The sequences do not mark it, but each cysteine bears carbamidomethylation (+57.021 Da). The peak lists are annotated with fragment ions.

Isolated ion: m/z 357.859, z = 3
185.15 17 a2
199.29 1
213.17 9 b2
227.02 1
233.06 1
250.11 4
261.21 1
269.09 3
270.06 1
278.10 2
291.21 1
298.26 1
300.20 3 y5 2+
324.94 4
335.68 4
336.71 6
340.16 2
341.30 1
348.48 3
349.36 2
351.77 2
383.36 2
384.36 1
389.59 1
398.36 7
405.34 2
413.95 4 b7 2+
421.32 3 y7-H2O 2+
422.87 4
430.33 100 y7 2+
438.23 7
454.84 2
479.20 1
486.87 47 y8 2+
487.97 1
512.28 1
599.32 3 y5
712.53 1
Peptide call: VLM[Oxidation]LSEHAR (99%)
Modified residues: oxidation on M3; Molecular formula: C45H78N14O14S; Monoisotopic mass: 1070.5543 Da; Matched intensity: 71%; Bonds covered: 4 of 8; From protein: FeS assembly protein SufD (sufD, A0A0H3KFA1); Location: 349-357; Precursor neutral mass: 1070.555 Da

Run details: Taxon: Staphylococcus aureus subsp. aureus str. Newman. The sample: strain: Newman; material: cells; medium: chemically defined medium without methionine; treatment: methionine addition after methionine deprivation; dose: 10 mM methionine; time: 60 min after methionine addition; method: Orbitrap Elite, label-free. Proteins were digested with trypsin. Peptides were fragmented with CID. Low-resolution MS/MS; allow 0.5 m/z on fragment masses.